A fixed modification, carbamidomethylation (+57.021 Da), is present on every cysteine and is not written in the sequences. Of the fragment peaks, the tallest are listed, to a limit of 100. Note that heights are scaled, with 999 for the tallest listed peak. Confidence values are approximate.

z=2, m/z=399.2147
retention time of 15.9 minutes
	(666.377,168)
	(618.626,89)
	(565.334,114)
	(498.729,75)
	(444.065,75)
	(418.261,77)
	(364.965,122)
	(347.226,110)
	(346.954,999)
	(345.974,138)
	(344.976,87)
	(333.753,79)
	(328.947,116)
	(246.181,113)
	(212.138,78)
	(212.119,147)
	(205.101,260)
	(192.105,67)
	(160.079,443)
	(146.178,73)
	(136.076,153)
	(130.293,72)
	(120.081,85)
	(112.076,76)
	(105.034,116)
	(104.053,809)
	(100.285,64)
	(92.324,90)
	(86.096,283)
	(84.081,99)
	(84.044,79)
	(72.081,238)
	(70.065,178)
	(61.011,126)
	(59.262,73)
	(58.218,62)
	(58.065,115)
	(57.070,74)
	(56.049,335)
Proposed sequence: MTFATVK
Estimated probability: 99%
PTMs: none
Molecular formula: C36H60N8O10S
Calculated mass: 796.4153 Da
Intensity explained: 32%
Bonds covered: 5 of 6
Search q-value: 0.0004
Residues the ladder does not order: V6-K7
Fragment ions: 104.053 (imm. M) | 205.101 (a2) | 72.081 (imm. V) | 666.377 (y6) | 565.334 (y5) | 246.181 (y2) | 347.226 (y3) | 84.081 (imm. K-NH3) | 120.081 (imm. F) | 418.261 (y4)

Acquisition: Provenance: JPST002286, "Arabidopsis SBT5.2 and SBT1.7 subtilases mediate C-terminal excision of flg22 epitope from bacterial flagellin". Sample details: organism: Arabidopsis thaliana; strain: Columbia; material: native 2D gel piece of submerged culture medium; genotype: wild type; medium: B5 liquid medium with 1% sucrose; extract: in-gel Lys-C/trypsin digest. enzyme=trypsin. How were the spectra acquired? On Q Exactive, using HCD.